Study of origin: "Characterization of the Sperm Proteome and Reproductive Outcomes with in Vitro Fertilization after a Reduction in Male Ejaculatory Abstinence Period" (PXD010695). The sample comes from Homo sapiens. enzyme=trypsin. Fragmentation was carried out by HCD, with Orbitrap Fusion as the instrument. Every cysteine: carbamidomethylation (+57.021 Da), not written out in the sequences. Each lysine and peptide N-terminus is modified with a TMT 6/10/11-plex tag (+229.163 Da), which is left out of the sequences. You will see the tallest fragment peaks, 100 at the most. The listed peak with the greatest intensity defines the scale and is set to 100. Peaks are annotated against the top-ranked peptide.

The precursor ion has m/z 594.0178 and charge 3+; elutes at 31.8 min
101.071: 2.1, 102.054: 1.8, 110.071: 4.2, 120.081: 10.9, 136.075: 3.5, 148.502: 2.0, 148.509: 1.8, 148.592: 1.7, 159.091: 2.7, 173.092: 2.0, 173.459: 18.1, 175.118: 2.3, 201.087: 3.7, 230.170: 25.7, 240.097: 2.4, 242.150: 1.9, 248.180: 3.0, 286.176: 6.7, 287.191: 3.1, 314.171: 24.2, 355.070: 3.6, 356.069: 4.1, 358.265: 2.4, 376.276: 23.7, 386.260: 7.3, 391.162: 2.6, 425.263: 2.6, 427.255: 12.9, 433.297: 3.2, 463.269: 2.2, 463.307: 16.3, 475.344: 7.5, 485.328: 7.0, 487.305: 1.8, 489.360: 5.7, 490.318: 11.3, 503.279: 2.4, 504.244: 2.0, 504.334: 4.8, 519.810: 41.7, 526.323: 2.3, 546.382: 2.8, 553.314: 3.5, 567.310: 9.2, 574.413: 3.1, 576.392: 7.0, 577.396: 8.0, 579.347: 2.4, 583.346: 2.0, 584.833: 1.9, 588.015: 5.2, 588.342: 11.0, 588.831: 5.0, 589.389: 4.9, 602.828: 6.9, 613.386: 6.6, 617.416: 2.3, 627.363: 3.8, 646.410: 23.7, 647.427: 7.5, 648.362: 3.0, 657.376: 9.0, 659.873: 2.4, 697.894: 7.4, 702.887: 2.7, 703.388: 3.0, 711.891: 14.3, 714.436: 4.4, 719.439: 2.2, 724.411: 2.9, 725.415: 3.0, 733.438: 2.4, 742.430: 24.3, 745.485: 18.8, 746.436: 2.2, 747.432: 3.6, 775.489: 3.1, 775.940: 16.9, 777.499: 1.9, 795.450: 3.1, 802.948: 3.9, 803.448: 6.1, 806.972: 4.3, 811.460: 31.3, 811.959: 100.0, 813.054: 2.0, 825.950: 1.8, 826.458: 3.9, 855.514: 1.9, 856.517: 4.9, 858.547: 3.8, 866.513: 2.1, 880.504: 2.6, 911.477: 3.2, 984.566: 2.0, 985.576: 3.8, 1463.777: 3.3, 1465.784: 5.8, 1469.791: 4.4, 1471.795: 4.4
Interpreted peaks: no ion series assigned
Rank 1: no confident match
Observed mass: 1779.032 Da